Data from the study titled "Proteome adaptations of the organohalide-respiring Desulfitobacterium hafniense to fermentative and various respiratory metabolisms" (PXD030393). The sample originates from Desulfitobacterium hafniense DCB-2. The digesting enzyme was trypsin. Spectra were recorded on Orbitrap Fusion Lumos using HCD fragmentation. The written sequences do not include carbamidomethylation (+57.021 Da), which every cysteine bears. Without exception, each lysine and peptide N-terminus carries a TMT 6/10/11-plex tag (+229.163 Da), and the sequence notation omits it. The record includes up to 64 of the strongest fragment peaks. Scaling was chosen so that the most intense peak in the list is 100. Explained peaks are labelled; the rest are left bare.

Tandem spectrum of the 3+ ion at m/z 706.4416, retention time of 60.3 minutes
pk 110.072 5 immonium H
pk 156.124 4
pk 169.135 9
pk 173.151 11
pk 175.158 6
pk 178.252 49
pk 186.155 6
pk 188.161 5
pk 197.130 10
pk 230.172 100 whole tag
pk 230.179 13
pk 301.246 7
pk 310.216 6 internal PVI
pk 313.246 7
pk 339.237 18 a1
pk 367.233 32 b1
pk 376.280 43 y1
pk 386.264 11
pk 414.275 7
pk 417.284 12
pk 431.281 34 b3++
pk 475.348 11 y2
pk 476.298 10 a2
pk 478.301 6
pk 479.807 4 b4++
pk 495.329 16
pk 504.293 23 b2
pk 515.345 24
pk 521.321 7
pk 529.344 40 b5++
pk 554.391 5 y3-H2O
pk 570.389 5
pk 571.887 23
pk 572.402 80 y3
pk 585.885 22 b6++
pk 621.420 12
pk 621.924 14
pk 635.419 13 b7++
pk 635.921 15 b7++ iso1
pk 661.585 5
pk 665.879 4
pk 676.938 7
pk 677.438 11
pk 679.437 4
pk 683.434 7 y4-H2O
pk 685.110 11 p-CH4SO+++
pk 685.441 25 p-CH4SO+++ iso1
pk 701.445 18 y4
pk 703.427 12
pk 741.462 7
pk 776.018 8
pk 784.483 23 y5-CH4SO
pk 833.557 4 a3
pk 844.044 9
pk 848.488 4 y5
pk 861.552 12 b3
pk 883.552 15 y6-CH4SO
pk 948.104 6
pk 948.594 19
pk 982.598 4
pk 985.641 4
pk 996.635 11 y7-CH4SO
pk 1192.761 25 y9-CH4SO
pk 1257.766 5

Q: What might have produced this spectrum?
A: HHKPVIVM(ox)EPVK, 99%

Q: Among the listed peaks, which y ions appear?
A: y1, y2, y3, y4 and y5.

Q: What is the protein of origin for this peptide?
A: Aldo/keto reductase (Dhaf_2587, B8FVA5), residues 190 to 201.